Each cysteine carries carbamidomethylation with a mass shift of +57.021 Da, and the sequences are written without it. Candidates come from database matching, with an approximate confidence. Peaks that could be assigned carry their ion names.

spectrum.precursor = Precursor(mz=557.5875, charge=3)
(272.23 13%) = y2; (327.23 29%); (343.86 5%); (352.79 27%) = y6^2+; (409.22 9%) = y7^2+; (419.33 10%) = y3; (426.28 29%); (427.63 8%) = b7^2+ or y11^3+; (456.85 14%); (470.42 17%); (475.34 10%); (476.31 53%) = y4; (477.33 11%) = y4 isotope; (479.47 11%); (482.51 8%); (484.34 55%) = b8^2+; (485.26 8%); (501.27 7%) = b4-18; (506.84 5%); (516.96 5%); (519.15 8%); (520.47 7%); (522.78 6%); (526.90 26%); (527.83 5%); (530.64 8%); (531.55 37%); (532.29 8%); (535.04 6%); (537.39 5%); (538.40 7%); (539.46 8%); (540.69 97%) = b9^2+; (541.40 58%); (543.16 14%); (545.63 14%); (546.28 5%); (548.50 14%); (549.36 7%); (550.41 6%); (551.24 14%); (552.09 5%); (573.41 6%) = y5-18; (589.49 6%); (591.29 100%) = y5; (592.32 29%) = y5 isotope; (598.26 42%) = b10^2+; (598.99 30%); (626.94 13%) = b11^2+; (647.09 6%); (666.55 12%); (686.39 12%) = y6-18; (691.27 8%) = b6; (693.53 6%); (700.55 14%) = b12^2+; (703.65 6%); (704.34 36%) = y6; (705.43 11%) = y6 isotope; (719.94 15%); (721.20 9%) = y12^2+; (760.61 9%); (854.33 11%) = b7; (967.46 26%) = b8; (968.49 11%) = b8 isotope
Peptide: DDCKN[Deamidated]GYLLDGFPR
Confidence: 95%
PTMs: deamidation on N5 | Elemental formula: C72H107N19O25S | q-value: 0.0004 | Organism: Eubacterium limosum | Measured neutral mass: 1669.741 Da | Residues the ladder does not order: C3-G6, P13-R14

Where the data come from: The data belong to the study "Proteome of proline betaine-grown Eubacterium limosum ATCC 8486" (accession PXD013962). Organism of origin: Eubacterium limosum. Sample conditions: strain: ATCC 8486; material: cells; medium: defined medium with 50 mM proline betaine; treatment: growth substrate proline betaine. Cleaved with trypsin. Instrument = Orbitrap Fusion. Fragment tolerance: 0.5 m/z.